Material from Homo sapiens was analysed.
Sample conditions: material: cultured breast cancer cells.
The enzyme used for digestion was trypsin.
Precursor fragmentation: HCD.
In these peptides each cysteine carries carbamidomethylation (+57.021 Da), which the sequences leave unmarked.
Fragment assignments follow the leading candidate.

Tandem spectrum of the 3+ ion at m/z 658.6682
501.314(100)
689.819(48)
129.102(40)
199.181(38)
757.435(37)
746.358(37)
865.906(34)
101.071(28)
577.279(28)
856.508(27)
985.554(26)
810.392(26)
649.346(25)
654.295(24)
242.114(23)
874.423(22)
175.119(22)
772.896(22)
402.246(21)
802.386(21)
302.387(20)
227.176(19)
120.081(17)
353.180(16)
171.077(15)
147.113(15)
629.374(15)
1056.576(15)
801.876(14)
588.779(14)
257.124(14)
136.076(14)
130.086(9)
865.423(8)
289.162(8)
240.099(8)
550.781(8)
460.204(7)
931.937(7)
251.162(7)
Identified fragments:
101.071,imm(Q)
129.102,y1-18
130.086,y1-17
147.113,y1
199.181,a2
227.176,b2
251.162,y4^2
257.124,internal QQ
501.314,y4
588.779,y11^2
654.295,y12^2
689.819,y13^2
746.358,y14^2
801.876,y15-17^2
810.392,y15^2
865.423,y16-18^2
865.906,y16-17^2
874.423,y16^2
Peptide call: LLQQLAMTGSEEGDPRTK
Reliability: 90%
Modifications: none; Elemental formula: C82H140N24O30S; Monoisotopic mass: 1972.9888 Da; Mass error: -3.0 ppm; Cleavages seen: 8 of 17; Source protein: GTPase-activating protein and VPS9 domain-containing protein 1 (GAPVD1, Q14C86); Species: Homo sapiens; Observed mass: 1972.983 Da; Order not fixed by the main ion series: T8-D14, P15-T17